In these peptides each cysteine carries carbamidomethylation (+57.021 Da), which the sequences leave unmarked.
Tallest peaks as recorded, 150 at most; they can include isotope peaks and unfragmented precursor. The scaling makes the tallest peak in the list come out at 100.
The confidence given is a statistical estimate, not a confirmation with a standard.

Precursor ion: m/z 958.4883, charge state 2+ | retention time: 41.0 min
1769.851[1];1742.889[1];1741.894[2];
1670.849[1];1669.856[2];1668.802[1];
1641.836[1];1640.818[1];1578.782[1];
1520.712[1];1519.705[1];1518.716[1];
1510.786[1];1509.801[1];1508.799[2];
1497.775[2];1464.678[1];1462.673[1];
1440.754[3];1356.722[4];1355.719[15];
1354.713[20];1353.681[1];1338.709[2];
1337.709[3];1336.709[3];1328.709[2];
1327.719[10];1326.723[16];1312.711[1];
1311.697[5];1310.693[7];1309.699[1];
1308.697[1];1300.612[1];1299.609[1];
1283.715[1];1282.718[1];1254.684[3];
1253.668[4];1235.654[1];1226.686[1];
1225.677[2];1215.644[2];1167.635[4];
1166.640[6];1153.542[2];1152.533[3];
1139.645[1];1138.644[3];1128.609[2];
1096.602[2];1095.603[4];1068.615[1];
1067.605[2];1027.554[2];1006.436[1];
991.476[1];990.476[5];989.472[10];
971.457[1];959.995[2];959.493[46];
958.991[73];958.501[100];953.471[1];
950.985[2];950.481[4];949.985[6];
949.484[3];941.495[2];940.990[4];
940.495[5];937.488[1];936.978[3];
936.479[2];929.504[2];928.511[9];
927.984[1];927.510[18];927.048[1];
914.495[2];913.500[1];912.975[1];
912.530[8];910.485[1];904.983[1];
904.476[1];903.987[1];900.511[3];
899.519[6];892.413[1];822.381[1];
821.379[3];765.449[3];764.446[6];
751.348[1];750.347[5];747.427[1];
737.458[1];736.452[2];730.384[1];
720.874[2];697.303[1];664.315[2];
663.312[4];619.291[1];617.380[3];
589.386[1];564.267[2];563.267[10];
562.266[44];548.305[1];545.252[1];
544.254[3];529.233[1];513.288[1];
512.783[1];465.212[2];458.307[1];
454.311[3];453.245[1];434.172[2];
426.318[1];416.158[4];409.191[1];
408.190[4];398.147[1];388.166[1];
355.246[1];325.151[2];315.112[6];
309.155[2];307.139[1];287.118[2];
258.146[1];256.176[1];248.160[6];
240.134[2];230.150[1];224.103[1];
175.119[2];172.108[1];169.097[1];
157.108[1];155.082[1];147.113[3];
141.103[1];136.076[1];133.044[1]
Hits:
1. RVVVYFYPAASTPGCTK 99%
Formula: C88H134N22O24S
Precursor mass error: -2.2 ppm
Intensity explained: 49%
Bonds covered: 15 of 16
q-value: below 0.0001
Protein match: thioredoxin-dependent peroxiredoxin (FRAAL1523, Q0RQJ5)
Explained peaks: 133.04 imm. C(cam), 136.08 imm. Y, 141.10 int PA-CO, 147.11 y_1, 155.08 int PG, 169.10 int PA, 230.15 y_2-H2O, 240.13 int PAA, 248.16 y_2, 256.18 b_2, 315.11 int PGC, 355.25 b_3, 408.19 y_3, 409.19 y_3 iso1, 416.16 int TPGC, 426.32 a_4, 454.31 b_4, 465.21 y_4, 512.78 b_8^2, 513.29 b_8^2 iso1, 544.25 y_5-H2O, 545.25 y_5-H2O iso1, 548.31 b_9^2, 562.27 y_5, 563.27 y_5 iso1, 564.27 y_5 iso2, 589.39 a_5, 617.38 b_5, 663.31 y_6, 664.32 y_6 iso1, 736.45 a_6, 737.46 a_6 iso1, 747.43 b_6-NH3, 750.35 y_7, 751.35 y_7 iso1, 764.45 b_6, 765.45 b_6 iso1, 821.38 y_8, 822.38 y_8 iso1, 892.41 y_9, 899.52 a_7, 910.49 b_7-NH3, 927.51 b_7, 928.51 b_7 iso1, 949.48 prec-H2O^2, 949.99 prec-NH3^2, 950.48 prec-NH3^2 iso1, 950.99 prec-NH3^2 iso2, 971.46 y_10-H2O, 989.47 y_10, 990.48 y_10 iso1, 991.48 y_10 iso2, 1067.61 a_9, 1068.62 a_9 iso1, 1095.60 b_9, 1096.60 b_9 iso1, 1138.64 a_10, 1139.65 a_10 iso1, 1152.53 y_11, 1153.54 y_11 iso1, 1166.64 b_10, 1167.64 b_10 iso1, 1225.68 a_11, 1226.69 a_11 iso1, 1235.65 b_11-H2O, 1253.67 b_11, 1299.61 y_12, 1300.61 y_12 iso1, 1326.72 a_12, 1327.72 a_12 iso1, 1336.71 b_12-H2O, 1337.71 b_12-NH3, 1338.71 b_12-NH3 iso1, 1354.71 b_12, 1355.72 b_12 iso1, 1356.72 b_12 iso2, 1462.67 y_13, 1508.80 b_14, 1509.80 b_14 iso1, 1640.82 a_15, 1641.84 a_15 iso1, 1668.80 b_15, 1769.85 b_16
Apparently also in the isolation window: VGTYGPQSTDPTQQGLLR (2+, m/z 959.49): 175.12 y_1, 258.15 b_3, 458.31 y_4, 912.53 y_8, 1027.55 y_9, 1497.78 y_14

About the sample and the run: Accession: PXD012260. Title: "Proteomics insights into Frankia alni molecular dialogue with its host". The sample was obtained from Frankia alni ACN14a. Protein digestion was performed with trypsin. Data were collected on Q Exactive.